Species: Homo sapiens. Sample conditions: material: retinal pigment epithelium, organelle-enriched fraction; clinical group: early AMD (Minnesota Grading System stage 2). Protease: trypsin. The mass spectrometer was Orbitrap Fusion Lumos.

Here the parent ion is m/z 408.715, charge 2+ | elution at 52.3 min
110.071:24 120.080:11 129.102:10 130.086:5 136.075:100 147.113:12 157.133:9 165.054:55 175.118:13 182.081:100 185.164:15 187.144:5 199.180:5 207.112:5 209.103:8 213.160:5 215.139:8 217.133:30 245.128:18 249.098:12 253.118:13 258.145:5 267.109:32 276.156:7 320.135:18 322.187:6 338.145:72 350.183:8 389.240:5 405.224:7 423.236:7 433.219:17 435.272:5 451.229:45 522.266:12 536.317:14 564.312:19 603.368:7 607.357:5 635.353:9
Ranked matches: {"EHALLAY": "98%"}
Modifications: none
Molecular formula: C38H57N9O11
Intensity explained: 66%
Bonds covered: 5 of 6
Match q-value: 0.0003
Observed mass: 815.415 Da
Cleavage: one end was not made by the enzyme
Order not fixed by the main ion series: E1-H2
Identified fragments: {"110.071": "immonium H", "136.075": "immonium Y", "182.081": "y1", "209.103": "internal HA", "249.098": "b2-H2O", "253.118": "y2", "267.109": "b2", "320.135": "b3-H2O", "322.187": "internal HAL", "338.145": "b3", "423.236": "a4", "433.219": "b4-H2O", "435.272": "internal HALL", "451.229": "b4", "536.317": "a5", "564.312": "b5", "607.357": "a6", "635.353": "b6"}